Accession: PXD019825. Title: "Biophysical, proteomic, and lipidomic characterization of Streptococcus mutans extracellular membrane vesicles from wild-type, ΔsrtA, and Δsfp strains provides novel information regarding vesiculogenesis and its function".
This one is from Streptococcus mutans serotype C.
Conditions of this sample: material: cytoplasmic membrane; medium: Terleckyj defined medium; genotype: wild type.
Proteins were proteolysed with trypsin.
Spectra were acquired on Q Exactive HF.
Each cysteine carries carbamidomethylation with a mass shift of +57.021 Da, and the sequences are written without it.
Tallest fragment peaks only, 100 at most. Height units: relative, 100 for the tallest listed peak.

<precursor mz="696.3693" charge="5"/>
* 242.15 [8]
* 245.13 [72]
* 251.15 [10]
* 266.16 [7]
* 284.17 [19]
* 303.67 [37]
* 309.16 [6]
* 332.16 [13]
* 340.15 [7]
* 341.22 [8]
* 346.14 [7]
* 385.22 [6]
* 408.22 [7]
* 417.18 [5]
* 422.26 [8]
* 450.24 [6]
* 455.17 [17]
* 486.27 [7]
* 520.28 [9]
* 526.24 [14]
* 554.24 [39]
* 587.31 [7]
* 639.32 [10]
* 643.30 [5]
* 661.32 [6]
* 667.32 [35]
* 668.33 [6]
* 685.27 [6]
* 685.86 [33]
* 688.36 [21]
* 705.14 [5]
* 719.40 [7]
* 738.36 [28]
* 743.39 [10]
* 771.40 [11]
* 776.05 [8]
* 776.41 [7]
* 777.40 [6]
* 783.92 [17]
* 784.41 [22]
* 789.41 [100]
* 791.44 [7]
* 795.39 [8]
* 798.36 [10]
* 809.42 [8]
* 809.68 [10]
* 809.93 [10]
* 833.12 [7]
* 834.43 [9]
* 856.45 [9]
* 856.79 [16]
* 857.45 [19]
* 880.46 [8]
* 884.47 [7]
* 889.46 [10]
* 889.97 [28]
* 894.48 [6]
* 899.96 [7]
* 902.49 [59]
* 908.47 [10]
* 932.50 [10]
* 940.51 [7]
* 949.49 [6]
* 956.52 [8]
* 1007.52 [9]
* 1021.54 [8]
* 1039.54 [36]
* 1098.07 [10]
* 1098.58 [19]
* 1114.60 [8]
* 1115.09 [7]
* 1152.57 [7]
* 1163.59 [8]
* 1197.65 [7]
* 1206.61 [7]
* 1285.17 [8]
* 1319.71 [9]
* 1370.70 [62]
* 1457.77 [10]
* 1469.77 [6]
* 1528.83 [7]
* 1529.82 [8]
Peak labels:
284.17	y2+ +HK
385.22	y3+ +T
486.27	y4+ +T
587.31	y5+ +T
688.36	y6+ +T
789.41	y7+ +T
902.49	y8+ +I
1039.54	y9+ +H
520.28	y9++
1370.70	y12+ +PYA
685.86	y12++
1469.77	y13+ +V
783.92	y14++ +P
889.46	y16++ +PN
856.45	y25+++
245.13	b2+ +LM
798.36	b7+
1152.57	b11+
266.16	y2-H2O+
771.40	y7-H2O+
884.47	y8-H2O+
1021.54	y9-H2O+
880.46	y16-H2O++
949.49	y17-NH3++
643.30	b6-H2O+
242.15	int. IAG
251.15	int. HI
309.16	int. PNP
332.16	int. PYA
340.15	int. MAH
341.22	int. AGLV
346.14	int. MVD
408.22	int. PNPV
417.18	int. VDMA
455.17	int. DMAH
668.33	int. PNPVPY
784.41	y14++ 13C
Shortlist:
#1 LMVDMAHIAGLVAAGLHPNPVPYAHITTTTTHK (0.99)
Modifications: none; Elemental formula: C156H249N43O43S2; Monoisotopic mass: 3476.8061 Da; Error: +1.2 ppm; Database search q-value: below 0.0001; Protein match: Serine hydroxymethyltransferase (glyA, A0AAX1K3T8); Observed mass: 3476.810 Da